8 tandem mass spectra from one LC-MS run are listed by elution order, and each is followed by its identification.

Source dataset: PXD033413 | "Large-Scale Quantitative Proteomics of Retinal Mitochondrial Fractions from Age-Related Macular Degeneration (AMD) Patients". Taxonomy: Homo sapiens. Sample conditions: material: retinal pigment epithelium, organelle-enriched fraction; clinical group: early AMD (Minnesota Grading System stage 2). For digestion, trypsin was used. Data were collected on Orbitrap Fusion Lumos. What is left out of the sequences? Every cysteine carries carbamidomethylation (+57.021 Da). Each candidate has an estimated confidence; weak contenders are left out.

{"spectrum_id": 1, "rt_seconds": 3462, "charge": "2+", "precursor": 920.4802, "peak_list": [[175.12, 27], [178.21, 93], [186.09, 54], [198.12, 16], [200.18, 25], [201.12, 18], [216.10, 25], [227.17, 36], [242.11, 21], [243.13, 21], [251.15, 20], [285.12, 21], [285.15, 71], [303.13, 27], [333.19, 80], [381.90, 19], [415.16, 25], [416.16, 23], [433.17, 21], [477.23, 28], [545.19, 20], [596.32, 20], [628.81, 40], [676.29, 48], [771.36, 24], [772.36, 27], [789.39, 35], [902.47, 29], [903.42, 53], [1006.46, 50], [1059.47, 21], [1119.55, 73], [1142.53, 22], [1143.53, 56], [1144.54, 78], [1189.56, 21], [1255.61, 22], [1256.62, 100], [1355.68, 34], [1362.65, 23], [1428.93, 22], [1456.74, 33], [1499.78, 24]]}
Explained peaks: y1 +R at 175.12, y3 +GT at 333.19, y9 at 1006.46, y10 +L at 1119.55, y11 +H at 1256.62, y11++ at 628.81, y12 +V at 1355.68, y13 +T at 1456.74, b2 +GQ at 186.09, b3 +V at 285.15
Putative IDs:
- GQVVTVHLQTSLEN(+0.98)GTR (prob. 98%)
Source protein: Peptidyl-prolyl cis-trans isomerase FKBP8 (FKBP8, Q14318)

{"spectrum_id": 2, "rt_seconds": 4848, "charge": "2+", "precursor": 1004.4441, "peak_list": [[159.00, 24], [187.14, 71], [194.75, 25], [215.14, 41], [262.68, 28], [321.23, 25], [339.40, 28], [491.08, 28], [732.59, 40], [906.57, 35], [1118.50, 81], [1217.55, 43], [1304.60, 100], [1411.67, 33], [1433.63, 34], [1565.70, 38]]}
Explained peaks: y9 at 1118.50, y10 +V at 1217.55, y11 +S at 1304.60, y12 +E at 1433.63, b2 +TL at 215.14, a2 at 187.14
Putative IDs:
- TLNDMESVDSEYYNSLK (prob. 90%)
Source protein: E3 ubiquitin-protein ligase NEDD4-like (NEDD4L, Q96PU5)
Termini: one end was not made by the enzyme

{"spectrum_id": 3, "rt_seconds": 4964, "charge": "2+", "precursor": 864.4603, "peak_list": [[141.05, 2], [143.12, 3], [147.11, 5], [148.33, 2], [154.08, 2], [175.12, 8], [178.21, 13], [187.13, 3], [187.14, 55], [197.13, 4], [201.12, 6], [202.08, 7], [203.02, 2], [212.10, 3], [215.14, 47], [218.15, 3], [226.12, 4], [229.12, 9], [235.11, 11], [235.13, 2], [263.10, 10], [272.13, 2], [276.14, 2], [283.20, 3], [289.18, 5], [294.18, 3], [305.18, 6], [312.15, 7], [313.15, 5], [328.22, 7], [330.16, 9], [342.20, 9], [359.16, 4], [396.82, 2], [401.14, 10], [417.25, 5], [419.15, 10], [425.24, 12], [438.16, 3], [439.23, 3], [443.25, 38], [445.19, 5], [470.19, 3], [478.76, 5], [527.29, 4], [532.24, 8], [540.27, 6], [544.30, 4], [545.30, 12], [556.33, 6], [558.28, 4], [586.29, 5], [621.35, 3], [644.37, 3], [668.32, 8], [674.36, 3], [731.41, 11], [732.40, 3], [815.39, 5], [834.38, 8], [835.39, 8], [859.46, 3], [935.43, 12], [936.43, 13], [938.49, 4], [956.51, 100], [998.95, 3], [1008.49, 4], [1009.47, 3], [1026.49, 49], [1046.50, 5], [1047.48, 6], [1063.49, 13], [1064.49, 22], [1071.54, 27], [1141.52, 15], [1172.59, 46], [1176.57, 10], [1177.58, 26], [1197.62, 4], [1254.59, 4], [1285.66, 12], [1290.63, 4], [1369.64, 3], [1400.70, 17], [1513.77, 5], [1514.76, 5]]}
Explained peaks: y1 +K at 147.11, y2 +A at 218.15, y3 +A at 289.18, y4 +Q at 417.25, y5 +Q at 545.30, y6 +V at 644.37, y7 +S at 731.41, y8 +Q at 859.46, y9 +P at 956.51, y9++ at 478.76, y10 +D at 1071.54, y11 +T at 1172.59, y12 +I at 1285.66, y13 +D at 1400.70, y14 +L at 1513.77, b2 +TL at 215.14, b3 +L at 328.22, b4 +D at 443.25, b5 +I at 556.33, y2-NH3 at 201.12, y9-H2O at 938.49, b2-H2O at 197.13, b4-H2O at 425.24, a2 at 187.14, PQ internal at 226.12, LD internal at 229.12, DIT-H2O internal at 312.15, PQS internal at 313.15, DIT internal at 330.16, LLD internal at 342.20, DITD internal at 445.19, PQSVQ internal at 540.27
Putative IDs:
- TLLDITDPQSVQQAAK (prob. 99%)
Source protein: Retinol dehydrogenase 5 (RDH5, Q92781)
Termini: one end was not made by the enzyme

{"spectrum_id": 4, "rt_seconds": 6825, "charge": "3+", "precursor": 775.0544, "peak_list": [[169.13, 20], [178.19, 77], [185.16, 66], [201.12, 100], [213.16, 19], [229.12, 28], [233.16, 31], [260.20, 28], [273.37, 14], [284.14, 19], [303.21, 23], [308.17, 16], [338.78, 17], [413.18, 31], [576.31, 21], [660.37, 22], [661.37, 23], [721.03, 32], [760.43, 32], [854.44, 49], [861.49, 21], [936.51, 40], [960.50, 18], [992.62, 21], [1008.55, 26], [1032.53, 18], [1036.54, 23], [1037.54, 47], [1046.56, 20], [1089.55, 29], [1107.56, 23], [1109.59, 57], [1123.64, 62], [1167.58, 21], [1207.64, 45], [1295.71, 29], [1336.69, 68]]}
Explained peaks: y2 +RK at 303.21, y5 +GTD at 576.31, y7 +AL at 760.43, y8 +T at 861.49, y9 +F at 1008.55, y10 +T at 1109.59, y12 +SV at 1295.71, y15++ +PWE at 854.44, b2 +DL at 229.12, a2 at 201.12, PWE internal at 413.18
Putative IDs:
- DLQTGTPWESVTFTALGTDRK (prob. 90%)
Source protein: Mitochondrial chaperone BCS1 (BCS1L, Q9Y276)
Termini: one end was not made by the enzyme

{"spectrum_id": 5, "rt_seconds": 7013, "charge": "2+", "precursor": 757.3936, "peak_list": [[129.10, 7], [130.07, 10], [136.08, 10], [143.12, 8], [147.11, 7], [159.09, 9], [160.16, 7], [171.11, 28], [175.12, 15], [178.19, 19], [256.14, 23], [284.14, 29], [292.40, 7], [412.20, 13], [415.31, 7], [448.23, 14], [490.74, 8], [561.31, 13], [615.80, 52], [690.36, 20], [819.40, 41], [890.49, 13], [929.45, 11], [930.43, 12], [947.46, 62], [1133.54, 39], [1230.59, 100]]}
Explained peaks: y1 +R at 175.12, y3 +CL at 448.23, y4 +L at 561.31, y5 +E at 690.36, y6 +E at 819.40, y7 +Q at 947.46, y8 +W at 1133.54, y9 +P at 1230.59, y9++ at 615.80, b2 +VA at 171.11, y7-H2O at 929.45, y7-NH3 at 930.43, a2 at 143.12, PW-CO internal at 256.14, PW internal at 284.14, PWQ internal at 412.20, imm(W) at 159.09
Putative IDs:
- VALPWQEELCLR (prob. 99%)
Source protein: Fatty-acid amide hydrolase 1 (FAAH, O00519)
Termini: one end was not made by the enzyme

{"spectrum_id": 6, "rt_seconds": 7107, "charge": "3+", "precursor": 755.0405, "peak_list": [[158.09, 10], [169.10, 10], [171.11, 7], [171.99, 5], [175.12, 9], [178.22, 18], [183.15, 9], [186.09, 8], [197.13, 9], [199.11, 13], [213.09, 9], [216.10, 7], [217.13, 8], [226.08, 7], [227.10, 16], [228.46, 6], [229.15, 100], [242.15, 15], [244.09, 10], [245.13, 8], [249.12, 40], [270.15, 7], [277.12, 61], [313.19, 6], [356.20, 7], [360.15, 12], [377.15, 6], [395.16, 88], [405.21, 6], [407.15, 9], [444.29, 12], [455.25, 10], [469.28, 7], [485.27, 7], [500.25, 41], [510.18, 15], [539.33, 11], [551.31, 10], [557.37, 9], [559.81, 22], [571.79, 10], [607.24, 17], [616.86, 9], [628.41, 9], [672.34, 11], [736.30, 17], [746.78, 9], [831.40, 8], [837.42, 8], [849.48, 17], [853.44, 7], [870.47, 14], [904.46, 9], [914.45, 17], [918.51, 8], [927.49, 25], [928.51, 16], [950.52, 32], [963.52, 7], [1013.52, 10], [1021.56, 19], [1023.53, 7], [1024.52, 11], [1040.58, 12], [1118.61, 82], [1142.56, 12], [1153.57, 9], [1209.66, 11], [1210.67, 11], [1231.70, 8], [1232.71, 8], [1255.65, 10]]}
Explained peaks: y2 +PI at 229.15, y4 +PE at 455.25, b2 +NA at 186.09, b8 at 914.45, b9 +V at 1013.52, b10 +E at 1142.56, b10++ at 571.79, b11 +L at 1255.65, b14++ +YNE at 831.40, a2 at 158.09
Putative IDs:
- NALKQETEVELYNEFPEPI (prob. 90%)
Source protein: Ras-related protein Rab-7a (RAB7A, P51149)
Termini: one end was not made by the enzyme

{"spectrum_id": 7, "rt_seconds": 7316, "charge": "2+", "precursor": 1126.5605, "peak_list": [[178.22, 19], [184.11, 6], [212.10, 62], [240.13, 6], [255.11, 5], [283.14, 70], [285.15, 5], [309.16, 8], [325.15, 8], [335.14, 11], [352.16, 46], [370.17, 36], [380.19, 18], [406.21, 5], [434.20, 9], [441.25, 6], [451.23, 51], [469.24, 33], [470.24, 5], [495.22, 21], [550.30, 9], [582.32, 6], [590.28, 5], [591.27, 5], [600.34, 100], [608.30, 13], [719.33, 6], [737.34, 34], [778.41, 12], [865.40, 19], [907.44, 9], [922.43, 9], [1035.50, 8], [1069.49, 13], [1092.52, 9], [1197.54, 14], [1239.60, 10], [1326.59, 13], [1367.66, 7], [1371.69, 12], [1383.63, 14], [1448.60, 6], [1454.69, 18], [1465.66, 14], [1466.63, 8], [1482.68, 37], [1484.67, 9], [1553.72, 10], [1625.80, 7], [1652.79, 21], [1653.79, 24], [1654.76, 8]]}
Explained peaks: y6 at 600.34, b6 at 550.30, b8 +DL at 778.41, b9 +E at 907.44, b10 +Q at 1035.50, b11 +G at 1092.52, b12 +F at 1239.60, b13 +Q at 1367.66, b15 +EG at 1553.72, b16 +V at 1652.79, y6-H2O at 582.32, PNA internal at 283.14, PPN internal at 309.16, PNAS internal at 370.17, APPN internal at 380.19, PNASV internal at 469.24, PPNAD internal at 495.22, PPNADL internal at 608.30, b16 13C at 1653.79
Putative IDs:
- VAPPNADLEQGFQEGVPNASVI (prob. 90%)
Source protein: Mitochondrial fission factor (MFF, Q9GZY8)
Termini: one end was not made by the enzyme

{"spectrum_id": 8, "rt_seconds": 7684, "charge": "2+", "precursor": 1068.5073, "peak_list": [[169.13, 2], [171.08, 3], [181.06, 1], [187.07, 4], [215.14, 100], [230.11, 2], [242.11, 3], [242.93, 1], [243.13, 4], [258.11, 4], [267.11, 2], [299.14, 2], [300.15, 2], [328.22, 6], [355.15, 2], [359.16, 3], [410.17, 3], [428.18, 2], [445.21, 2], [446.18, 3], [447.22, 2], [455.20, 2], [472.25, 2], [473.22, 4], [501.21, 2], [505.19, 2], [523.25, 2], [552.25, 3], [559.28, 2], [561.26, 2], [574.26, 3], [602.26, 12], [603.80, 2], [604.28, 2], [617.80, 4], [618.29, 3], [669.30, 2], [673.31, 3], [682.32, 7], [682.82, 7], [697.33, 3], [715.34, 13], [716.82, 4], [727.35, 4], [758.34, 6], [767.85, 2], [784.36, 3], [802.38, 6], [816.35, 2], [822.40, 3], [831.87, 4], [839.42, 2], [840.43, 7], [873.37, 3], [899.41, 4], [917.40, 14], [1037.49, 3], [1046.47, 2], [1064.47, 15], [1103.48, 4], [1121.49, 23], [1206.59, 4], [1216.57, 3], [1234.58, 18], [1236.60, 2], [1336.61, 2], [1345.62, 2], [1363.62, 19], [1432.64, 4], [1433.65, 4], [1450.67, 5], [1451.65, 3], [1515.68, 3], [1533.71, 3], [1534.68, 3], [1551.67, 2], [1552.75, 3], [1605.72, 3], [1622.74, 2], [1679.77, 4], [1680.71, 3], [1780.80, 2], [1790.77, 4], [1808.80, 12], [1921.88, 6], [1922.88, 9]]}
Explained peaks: y2 +PV at 215.14, y3 +I at 328.22, b4 at 473.22, b5 +E at 602.26, b6 +L at 715.34, b7 +S at 802.38, b8 +D at 917.40, b9 +F at 1064.47, b10 +G at 1121.49, b10++ at 561.26, b11 +L at 1234.58, b11++ at 617.80, b12 +E at 1363.62, b12++ at 682.32, b13 +S at 1450.67, b15 +TA at 1622.74, b16 +G at 1679.77, b17 +E at 1808.80, b18 +I at 1921.88, b4-H2O at 455.20, b6-H2O at 697.33, b7-H2O at 784.36, b9-H2O at 1046.47, b10-H2O at 1103.48, b10-H2O++ at 552.25, b11-H2O at 1216.57, b12-H2O at 1345.62, b12-H2O++ at 673.31, b13-H2O at 1432.64, b13-H2O++ at 716.82, a5 at 574.26, a11 at 1206.59, a17 at 1780.80, GE internal at 187.07, TAG internal at 230.11, EL internal at 243.13, AGE internal at 258.11, GLE internal at 300.15, TAGE internal at 359.16, FGLE internal at 447.22, FSHE internal at 501.21, b12++ 13C at 682.82, b13-H2O 13C at 1433.65, b18 13C at 1922.88
Putative IDs:
- TFSHELSDFGLESTAGEIPV (prob. 99%)
Source protein: Protein disulfide-isomerase A3 (PDIA3, P30101)
Termini: one end was not made by the enzyme